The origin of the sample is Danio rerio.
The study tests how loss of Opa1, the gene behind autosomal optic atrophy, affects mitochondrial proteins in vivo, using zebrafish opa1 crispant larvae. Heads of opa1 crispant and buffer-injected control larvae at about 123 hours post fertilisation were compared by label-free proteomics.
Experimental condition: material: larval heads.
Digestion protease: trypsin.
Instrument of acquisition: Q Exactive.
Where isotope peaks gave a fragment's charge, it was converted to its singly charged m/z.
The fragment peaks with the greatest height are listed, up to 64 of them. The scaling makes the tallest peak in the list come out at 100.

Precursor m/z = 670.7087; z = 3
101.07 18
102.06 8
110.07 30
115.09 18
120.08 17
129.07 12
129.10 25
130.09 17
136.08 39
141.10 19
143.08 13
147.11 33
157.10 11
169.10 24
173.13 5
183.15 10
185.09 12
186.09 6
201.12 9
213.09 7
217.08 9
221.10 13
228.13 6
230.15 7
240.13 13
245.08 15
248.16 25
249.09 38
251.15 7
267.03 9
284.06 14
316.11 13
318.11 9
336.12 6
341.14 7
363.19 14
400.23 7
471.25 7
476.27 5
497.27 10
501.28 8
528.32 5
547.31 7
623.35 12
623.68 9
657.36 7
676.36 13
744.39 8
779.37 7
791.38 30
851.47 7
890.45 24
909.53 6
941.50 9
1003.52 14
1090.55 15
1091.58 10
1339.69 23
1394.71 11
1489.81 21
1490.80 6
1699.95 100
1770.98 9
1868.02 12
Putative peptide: AAPAPLHLQAVHSENLLTK
Confidence in the match: 0.90
Elemental formula: C90H148N26O26
Monoisotopic mass: 2009.1058 Da
Share of listed intensity explained: 41%
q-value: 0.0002
Protein match: Titin isoform X1 (ttn.2, A0AC58GHF7)
Protein positions: 3960-3978
Order taken from the database: P5-L6, H7-V11, H12-L17
Assigned peaks:
147.11,y1 +K
248.16,y2 +T
941.50,y8
471.25,y8 2+
1489.81,y13
1699.95,y15 +PL
1770.98,y16 +A
1868.02,y17 +P
623.35,y17 3+
143.08,b2 +AA
240.13,b3 +P
129.10,y1-H2O
130.09,y1-NH3
230.15,y2-H2O
547.31,y10-H2O 2+
115.09,a2
101.07,imm(Q)
102.06,imm(E)
110.07,imm(H)